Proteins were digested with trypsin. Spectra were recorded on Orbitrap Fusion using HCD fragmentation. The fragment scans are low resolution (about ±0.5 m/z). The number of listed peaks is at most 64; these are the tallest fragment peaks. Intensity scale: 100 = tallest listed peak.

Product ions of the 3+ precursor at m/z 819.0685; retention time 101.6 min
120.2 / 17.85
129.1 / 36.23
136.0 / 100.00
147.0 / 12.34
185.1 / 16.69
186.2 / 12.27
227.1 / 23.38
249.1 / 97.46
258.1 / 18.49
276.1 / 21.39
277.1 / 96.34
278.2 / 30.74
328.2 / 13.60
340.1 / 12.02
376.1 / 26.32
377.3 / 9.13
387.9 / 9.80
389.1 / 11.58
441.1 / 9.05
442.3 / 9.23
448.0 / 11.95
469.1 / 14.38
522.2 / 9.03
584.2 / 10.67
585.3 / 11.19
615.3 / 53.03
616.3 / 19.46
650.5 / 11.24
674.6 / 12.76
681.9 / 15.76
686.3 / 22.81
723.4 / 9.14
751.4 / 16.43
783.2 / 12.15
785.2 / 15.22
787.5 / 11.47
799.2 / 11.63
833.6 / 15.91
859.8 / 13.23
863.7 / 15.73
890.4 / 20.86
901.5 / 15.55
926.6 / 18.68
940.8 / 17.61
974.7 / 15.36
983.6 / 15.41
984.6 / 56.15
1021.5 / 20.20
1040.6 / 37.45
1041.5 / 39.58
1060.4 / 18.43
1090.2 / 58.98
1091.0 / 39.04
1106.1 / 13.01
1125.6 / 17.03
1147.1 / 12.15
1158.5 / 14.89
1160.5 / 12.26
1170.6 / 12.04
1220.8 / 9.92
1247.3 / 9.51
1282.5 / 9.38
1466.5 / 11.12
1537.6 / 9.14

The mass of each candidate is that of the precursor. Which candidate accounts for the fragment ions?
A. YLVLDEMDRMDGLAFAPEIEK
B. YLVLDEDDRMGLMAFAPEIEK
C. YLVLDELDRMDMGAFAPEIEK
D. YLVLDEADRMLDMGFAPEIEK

Option: D; peptide: YLVLDEADRMLDMGFAPEIEK. b and y ions that find a matching peak: 12 for A, 12 for B, 13 for C and 15 for D.

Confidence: 0.99
Peak assignments: {"y1-H2O": 129.1, "Y immonium": 136.0, "y1": 147.0, "a2": 249.1, "y2-H2O": 258.1, "y2": 276.1, "b2": 277.1, "b3": 376.1, "b3 isotope": 377.3, "y3": 389.1, "y5": 615.3, "y5 isotope": 616.3, "y12-H2O^2+": 681.9, "y6": 686.3, "b13^2+": 783.2, "y8": 890.4, "y16^2+": 926.6, "y9": 1021.5, "y18^2+": 1040.6, "y19^2+": 1090.2, "b19^2+": 1091.0}